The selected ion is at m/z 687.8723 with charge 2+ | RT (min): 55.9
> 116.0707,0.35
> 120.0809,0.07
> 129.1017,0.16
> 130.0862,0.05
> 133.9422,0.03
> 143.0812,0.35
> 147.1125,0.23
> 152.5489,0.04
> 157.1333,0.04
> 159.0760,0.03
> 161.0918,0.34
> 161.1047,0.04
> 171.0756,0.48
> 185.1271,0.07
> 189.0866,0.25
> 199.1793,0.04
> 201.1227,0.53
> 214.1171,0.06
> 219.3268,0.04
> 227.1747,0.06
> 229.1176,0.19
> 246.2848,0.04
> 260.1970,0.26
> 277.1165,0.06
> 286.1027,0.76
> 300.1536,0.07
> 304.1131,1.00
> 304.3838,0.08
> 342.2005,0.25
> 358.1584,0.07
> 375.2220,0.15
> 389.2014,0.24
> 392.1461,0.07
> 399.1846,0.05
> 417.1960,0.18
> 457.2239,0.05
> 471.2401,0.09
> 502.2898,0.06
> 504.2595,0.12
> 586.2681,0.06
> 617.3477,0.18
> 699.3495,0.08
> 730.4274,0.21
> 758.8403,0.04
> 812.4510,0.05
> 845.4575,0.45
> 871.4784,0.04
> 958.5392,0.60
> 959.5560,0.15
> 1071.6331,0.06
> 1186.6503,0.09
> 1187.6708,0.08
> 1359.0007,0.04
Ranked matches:
* STDILDLLEDLK: 0.50
* STDILDLLEDIK: 0.50
The sequence fits with Ile and with Leu.
Precursor neutral mass: 1373.730 Da
Assignments for the leading candidate: 147.1125 is y1, 260.1970 is y2, 375.2220 is y3, 504.2595 is y4, 617.3477 is y5, 730.4274 is y6, 845.4575 is y7, 958.5392 is y8, 1071.6331 is y9, 1186.6503 is y10, 189.0866 is b2, 304.1131 is b3, 417.1960 is b4, 871.4784 is b8, 129.1017 is y1-H2O, 130.0862 is y1-NH3, 171.0756 is b2-H2O, 286.1027 is b3-H2O, 399.1846 is b4-H2O, 161.0918 is a2, 389.2014 is a4, 199.1793 is int IL-CO, 201.1227 is int DI-CO, 227.1747 is int IL, 229.1176 is int DI, 342.2005 is int DIL, 358.1584 is int LED, 457.2239 is int DILD, 471.2401 is int DLLE

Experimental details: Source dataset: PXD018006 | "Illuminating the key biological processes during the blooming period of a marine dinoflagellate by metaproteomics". The sample was sourced from Prorocentrum donghaiense. Trypsin digestion, Strata-X C18 desalting, high-pH reversed-phase fractionation into 10 fractions, each analysed twice by nano-LC-MS/MS on a Q Exactive HF, data-dependent top-30 acquisition, label-free. Sample conditions: material: cells (field phytoplankton); setting: coastal sea, dinoflagellate bloom area; extract: tryptic peptides, high-pH reversed-phase fraction. Protein cleavage by trypsin. Instrument: Q Exactive HF; fragmentation: HCD.